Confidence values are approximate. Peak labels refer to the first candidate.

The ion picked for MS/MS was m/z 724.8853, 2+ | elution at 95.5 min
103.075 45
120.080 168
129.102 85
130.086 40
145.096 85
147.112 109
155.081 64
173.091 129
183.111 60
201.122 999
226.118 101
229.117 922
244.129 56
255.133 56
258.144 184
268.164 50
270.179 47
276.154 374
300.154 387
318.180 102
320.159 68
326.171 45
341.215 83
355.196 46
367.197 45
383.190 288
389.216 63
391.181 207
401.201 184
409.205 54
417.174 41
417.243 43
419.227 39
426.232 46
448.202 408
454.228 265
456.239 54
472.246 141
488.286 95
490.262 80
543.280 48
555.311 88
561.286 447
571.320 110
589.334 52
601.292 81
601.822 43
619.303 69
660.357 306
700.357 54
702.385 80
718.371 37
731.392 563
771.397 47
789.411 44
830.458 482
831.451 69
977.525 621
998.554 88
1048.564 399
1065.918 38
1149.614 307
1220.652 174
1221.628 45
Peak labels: 120.08 is immonium F | 129.10 is y1-H2O | 130.09 is y1-NH3 | 145.10 is int AT-CO | 147.11 is y1 | 155.08 is int AT-H2O | 173.09 is int AT | 201.12 is a2 | 226.12 is int ATA-H2O | 229.12 is b2 | 244.13 is int ATA | 258.14 is y2-H2O | 270.18 is int VAV | 276.15 is y2 | 300.15 is b3 | 318.18 is int AFV | 320.16 is int TAF | 341.22 is int AVLG | 383.19 is b4-H2O | 389.22 is int AFVA | 391.18 is y3 | 401.20 is b4 | 419.23 is int TAFV | 448.20 is y4 | 454.23 is b5-H2O | 543.28 is y5-H2O | 561.29 is y5 | 601.29 is b6-H2O | 601.82 is y12-H2O(2+) | 619.30 is b6 | 660.36 is y6 | 700.36 is b7-H2O | 718.37 is b7 | 731.39 is y7 | 771.40 is b8-H2O | 789.41 is b8 | 830.46 is y8 | 977.53 is y9 | 1048.56 is y10 | 1149.61 is y11 | 1220.65 is y12
Putative peptide: DLATAFVAVLGN(deam)EK (prob. 99%)
PTMs: deamidation on N12; Explained intensity: 86%; Protein: NAD-dependent epimerase/dehydratase domain-containing protein (AXG93_3822s1230, A0A176WJZ0); Neutral mass: 1447.756 Da

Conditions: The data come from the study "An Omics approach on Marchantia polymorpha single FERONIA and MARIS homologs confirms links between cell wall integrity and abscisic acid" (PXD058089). Origin (species): Marchantia polymorpha. Experimental condition: run type: fraction series; material: thallus with rhizoids; pooled conditions: Tak-1, Tak-2, Mpfer-1, Mpmri-1; extract: strong cation exchange fractionation; fraction: SCX fraction 5. Digest: trypsin. The instrument was Q Exactive Plus, and the fragmentation method was HCD.